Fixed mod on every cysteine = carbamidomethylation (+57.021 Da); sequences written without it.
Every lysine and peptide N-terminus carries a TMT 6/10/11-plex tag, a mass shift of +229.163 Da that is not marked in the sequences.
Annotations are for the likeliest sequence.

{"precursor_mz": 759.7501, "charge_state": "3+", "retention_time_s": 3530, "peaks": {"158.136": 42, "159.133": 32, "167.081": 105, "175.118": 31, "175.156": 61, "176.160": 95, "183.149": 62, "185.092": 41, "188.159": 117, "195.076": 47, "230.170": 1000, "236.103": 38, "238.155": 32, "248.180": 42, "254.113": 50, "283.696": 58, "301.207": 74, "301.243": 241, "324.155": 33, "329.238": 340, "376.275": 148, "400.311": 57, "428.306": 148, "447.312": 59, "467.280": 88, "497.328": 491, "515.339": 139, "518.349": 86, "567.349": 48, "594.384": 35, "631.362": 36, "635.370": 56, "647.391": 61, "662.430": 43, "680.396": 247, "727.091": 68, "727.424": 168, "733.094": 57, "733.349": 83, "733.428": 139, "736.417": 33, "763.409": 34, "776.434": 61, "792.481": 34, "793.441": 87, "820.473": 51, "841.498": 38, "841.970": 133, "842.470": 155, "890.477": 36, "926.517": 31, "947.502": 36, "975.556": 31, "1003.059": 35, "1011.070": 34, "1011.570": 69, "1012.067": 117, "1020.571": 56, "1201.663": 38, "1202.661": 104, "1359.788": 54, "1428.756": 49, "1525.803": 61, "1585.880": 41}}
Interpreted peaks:
376.275 → y1 +K
447.312 → y2 +A
518.349 → y3 +A
647.391 → y4 +E
776.434 → y5 +E
567.349 → y6++ +K
1359.788 → y8 +PE
680.396 → y8++
1585.880 → y10 +PE
793.441 → y10++
841.970 → y11++ +P
329.238 → b1 +V
428.306 → b2 +V
497.328 → b3-H3PO4
594.384 → b4-H3PO4
820.473 → b6-H3PO4
301.243 → a1
400.311 → a2
727.091 → precursor-H3PO4+++
324.155 → internal PPE
230.170 → intact tag
727.424 → precursor-H3PO4+++ 13C
842.470 → y11++ 13C
Leading candidate: VVS(ph)PPEPEKEEAAK
Estimated probability: 0.99
Competing matches: none found
Theoretical neutral mass: 2276.2274 Da | Precursor mass error: +0.5 ppm | Explained intensity: 61% | Backbone bonds with an ion: 11 of 13 | Source protein: Cell cycle and apoptosis regulator protein 2 (CCAR2, Q8N163) | Protein's organism: Homo sapiens | Order not fixed by the main ion series: P5-E6, P7-E8

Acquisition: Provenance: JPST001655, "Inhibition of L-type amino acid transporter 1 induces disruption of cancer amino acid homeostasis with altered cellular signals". Species sampled: Homo sapiens. Conditions of this sample: material: biliary tract cancer cells; strain: KKU-100; time: 30 min; extract: Fe(III)-IMAC phosphopeptide enrichment. The sample was digested using trypsin. The measurements were made on Q Exactive.